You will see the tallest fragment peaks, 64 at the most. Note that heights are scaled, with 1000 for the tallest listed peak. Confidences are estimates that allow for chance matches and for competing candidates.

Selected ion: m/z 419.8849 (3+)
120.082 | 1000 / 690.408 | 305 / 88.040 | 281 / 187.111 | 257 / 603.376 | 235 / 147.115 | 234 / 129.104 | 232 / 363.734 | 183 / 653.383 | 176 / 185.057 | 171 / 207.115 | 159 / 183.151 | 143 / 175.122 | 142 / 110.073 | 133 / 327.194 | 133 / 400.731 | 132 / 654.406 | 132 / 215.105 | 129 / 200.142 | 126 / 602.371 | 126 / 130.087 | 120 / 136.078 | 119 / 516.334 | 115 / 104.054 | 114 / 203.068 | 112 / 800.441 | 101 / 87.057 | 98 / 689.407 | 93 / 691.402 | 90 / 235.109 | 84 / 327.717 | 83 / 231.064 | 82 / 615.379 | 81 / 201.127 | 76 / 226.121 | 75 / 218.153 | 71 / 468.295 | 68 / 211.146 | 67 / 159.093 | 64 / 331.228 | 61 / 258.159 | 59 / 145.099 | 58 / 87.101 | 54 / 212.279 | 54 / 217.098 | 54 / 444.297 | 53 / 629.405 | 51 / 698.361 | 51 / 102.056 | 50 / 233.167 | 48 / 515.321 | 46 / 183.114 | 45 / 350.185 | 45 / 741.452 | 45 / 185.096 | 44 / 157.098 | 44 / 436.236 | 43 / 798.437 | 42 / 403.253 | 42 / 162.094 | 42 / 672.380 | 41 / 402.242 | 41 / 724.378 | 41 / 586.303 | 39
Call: DDNLFGQHLAK (prob. 0.99)
PTMs: none
Chemical formula: C55H84N16O18
Calculated mass: 1256.6149 Da
Intensity explained: 44%
Bond coverage: 6 of 10
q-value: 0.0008
Protein's organism: Homo sapiens
Peptide ends: one end was not made by the enzyme
Peak assignments:
mz,ion
87.057,immonium N
88.040,a1
110.073,immonium H
120.082,immonium F
129.104,y1-H2O
130.087,y1-NH3
147.115,y1
200.142,y2-H2O
201.127,y2-NH3
203.068,a2
218.153,y2
231.064,b2
327.194,y6++
400.731,y7++
436.236,internal GQHL
468.295,y4
653.383,y6
800.441,y7

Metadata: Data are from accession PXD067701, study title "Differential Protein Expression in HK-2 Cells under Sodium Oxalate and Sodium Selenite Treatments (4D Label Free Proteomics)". The sample analysed here came from Homo sapiens. Proteins were proteolysed with trypsin. The fragmentation method was HCD, and the measurements were made on Q Exactive.